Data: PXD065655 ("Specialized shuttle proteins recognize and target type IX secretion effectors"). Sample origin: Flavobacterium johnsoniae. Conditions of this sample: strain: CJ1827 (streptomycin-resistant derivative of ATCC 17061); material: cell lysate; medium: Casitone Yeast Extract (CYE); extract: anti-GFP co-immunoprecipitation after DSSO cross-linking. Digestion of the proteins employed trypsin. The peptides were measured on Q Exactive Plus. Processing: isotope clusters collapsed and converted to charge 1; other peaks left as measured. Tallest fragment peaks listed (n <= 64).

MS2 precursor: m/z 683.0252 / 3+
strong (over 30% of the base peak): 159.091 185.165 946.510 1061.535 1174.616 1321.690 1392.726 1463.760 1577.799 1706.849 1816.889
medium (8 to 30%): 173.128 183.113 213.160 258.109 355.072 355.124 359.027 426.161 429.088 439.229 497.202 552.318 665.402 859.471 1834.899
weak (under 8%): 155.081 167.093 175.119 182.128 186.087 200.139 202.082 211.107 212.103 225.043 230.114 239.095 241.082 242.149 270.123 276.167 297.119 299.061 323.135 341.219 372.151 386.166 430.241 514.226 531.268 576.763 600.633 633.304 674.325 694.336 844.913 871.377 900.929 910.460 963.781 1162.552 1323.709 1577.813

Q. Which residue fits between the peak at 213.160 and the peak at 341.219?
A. Between the peaks lies a gap of 128.059, matching glutamine (Q), for which the residue mass is 128.059.

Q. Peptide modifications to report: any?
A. Yes, the peptide carries carbamidomethylation on H12.

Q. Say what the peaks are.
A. 175.119 y(1) +R | 276.167 y(2) +T | 439.229 y(3) +Y | 552.318 y(4) +I | 665.402 y(5) +I | 859.471 y(6) +H[Carbamidomethyl] | 430.241 y(6)^2 | 946.510 y(7) +S | 1061.535 y(8) +D | 531.268 y(8)^2 | 1174.616 y(9) +L | 1321.690 y(10) +F | 1392.726 y(11) +A | 1463.760 y(12) +A | 1577.813 y(13) +N | 1706.849 y(14) +E | 1834.899 y(15) +Q | 213.160 b(2) +VI | 341.219 b(3) +Q | 844.913 y(14)-H2O^2 | 1816.889 y(15)-H2O | 185.165 a(2) | 186.087 NA internal | 230.114 QE-CO internal | 242.149 IQ internal | 258.109 QE internal | 372.151 QEN internal | 386.166 ENAA internal

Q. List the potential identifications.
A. {"VIQENAAFLDSH[Carbamidomethyl]IIYTR": 0.90}

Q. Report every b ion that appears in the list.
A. b2 and b3.

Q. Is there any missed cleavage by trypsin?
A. Zero.

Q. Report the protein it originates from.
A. Ribonucleoside-diphosphate reductase (SAMN05444388_11141, A0A1M5T9S9), residues 122 to 138; number of other genes with the same peptide: 1.